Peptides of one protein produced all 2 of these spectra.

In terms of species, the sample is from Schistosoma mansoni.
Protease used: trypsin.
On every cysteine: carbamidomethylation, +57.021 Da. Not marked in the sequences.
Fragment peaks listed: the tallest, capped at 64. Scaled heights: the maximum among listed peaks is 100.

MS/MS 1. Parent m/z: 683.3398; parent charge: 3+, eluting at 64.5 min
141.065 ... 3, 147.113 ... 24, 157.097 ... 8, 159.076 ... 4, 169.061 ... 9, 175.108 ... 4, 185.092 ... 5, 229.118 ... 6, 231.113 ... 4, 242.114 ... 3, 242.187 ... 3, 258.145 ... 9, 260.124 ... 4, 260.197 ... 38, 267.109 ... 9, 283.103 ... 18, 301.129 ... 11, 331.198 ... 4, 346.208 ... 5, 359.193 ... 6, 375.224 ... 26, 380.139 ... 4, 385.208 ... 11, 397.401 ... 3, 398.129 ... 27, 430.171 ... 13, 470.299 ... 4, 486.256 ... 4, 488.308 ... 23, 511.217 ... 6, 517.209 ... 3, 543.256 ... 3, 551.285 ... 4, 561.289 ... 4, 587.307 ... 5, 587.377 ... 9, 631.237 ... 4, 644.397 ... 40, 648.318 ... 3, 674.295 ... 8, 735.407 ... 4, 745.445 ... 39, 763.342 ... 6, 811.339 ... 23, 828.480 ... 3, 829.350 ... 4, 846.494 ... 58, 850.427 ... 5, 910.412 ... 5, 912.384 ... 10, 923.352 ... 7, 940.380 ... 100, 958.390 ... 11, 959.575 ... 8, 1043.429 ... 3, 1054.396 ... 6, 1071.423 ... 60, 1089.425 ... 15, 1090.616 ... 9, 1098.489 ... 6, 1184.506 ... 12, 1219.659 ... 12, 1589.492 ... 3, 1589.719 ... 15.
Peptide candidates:
  EGNDLYHEMITTGVIDLK	secure
Peak annotations: 147.113: y1 | 157.097: internal GV | 159.076: a2 | 169.061: b2-H2O | 229.118: internal DL | 242.114: internal TTG-H2O | 242.187: y2-H2O | 258.145: internal TGV | 260.124: internal TTG | 260.197: y2 | 267.109: internal HE | 283.103: b3-H2O | 301.129: internal YH | 359.193: internal TTGV | 375.224: y3 | 385.208: internal GVID | 398.129: b4-H2O | 430.171: internal YHE | 470.299: y4-H2O | 488.308: y4 | 511.217: b5-H2O | 543.256: internal LYHE | 587.377: y5 | 644.397: y6 | 745.445: y7 | 811.339: b7-H2O | 828.480: y8-H2O | 829.350: b7 | 846.494: y8 | 940.380: b8-H2O | 958.390: b8 | 959.575: y9 | 1071.423: b9-H2O | 1089.425: b9 | 1090.616: y10 | 1184.506: b10-H2O | 1219.659: y11

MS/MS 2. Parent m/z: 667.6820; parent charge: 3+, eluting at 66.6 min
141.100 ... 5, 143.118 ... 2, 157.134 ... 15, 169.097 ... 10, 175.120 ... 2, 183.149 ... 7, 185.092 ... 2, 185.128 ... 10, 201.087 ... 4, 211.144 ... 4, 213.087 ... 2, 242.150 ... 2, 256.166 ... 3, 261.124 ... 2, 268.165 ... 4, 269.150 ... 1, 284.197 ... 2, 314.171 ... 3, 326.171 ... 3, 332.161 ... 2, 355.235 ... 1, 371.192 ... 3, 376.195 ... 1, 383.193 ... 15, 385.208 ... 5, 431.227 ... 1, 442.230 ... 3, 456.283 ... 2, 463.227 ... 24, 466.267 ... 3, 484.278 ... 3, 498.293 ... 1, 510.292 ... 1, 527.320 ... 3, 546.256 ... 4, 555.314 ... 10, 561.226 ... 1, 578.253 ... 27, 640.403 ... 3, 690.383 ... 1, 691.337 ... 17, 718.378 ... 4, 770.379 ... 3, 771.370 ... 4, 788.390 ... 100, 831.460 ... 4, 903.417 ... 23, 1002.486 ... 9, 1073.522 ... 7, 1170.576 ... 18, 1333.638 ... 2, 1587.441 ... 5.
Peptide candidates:
  AIAELGIYPAVDPLDSNSR	secure
Peak annotations: 157.134: a2 | 169.097: internal PA | 175.120: y1 | 183.149: internal PL-CO | 185.092: internal DP-CO | 185.128: b2 | 201.087: internal AE | 211.144: internal PL | 213.087: internal DP | 256.166: b3 | 261.124: internal YP | 268.165: internal PAV | 284.197: internal LGI | 314.171: internal IAE | 326.171: internal DPL | 332.161: internal YPA | 371.192: internal AELG | 376.195: y3 | 383.193: internal PAVD | 385.208: b4 | 431.227: internal GIYP | 463.227: y4 | 498.293: b5 | 527.320: a6 | 555.314: b6 | 561.226: y5-NH3 | 578.253: y5 | 691.337: y6 | 770.379: y7-H2O | 771.370: y7-NH3 | 788.390: y7 | 831.460: b8 | 903.417: y8 | 1002.486: y9 | 1073.522: y10 | 1170.576: y11 | 1333.638: y12

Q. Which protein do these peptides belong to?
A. ATP synthase subunit beta (A0A3Q0KEM2).

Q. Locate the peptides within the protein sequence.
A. EGNDLYHEMITTGVIDLK (231-248), AIAELGIYPAVDPLDSNSR (377-395).

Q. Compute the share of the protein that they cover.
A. Sequence coverage is 7% (37 of 517 residues).